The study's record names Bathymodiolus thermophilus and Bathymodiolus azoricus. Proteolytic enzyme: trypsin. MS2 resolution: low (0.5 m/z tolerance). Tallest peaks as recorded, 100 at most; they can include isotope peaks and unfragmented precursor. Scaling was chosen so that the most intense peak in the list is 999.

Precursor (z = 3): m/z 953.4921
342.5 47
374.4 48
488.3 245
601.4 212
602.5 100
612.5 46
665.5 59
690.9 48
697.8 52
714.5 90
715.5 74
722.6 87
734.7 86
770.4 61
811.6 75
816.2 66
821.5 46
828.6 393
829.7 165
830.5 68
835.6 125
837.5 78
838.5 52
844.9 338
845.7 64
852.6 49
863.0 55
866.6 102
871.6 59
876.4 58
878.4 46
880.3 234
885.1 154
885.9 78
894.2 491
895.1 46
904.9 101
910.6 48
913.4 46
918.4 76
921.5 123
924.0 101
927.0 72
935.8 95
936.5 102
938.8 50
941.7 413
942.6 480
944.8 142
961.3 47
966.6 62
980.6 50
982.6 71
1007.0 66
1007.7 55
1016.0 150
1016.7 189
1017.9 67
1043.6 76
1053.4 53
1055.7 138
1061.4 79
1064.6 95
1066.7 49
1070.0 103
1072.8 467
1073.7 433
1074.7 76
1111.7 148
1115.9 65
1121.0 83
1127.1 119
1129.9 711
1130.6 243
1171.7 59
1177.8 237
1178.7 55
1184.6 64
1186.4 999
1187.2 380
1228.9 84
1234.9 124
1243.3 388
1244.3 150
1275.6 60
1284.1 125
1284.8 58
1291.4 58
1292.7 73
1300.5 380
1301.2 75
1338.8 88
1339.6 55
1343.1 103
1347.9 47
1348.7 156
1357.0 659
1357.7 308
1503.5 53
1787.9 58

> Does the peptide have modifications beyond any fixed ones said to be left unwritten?
No, none.

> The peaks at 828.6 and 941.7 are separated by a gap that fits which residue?
A residue mass of 113.1, that of leucine or isoleucine (L/I), matches the observed gap of 113.1.

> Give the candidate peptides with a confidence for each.
1) YEAEDLSLLHTTQEGVMLNLINNLK, 99%

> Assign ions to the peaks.
374.4 y3
488.3 y4
601.4 y5
602.5 y5 M+1
714.5 y6
734.7 y13-H2O^2
811.6 y7-NH3
816.2 b14^2
828.6 y7
829.7 y7 M+1
835.6 b15-H2O^2 or y15-H2O^2
844.9 y15^2 or b15^2
885.1 b16-H2O^2
894.2 b16^2
921.5 b8
941.7 y8
1016.0 b18^2
1055.7 y9-NH3
1070.0 y19^2
1072.8 y9
1129.9 b20^2
1186.4 b21^2
1228.9 y11
1243.3 b22^2
1284.1 y23^2
1300.5 b23^2
1357.0 b24^2
1357.7 y12

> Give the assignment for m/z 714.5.
At m/z 714.5: y6, corresponding to the last 6 residues (LINNLK), charge 1+.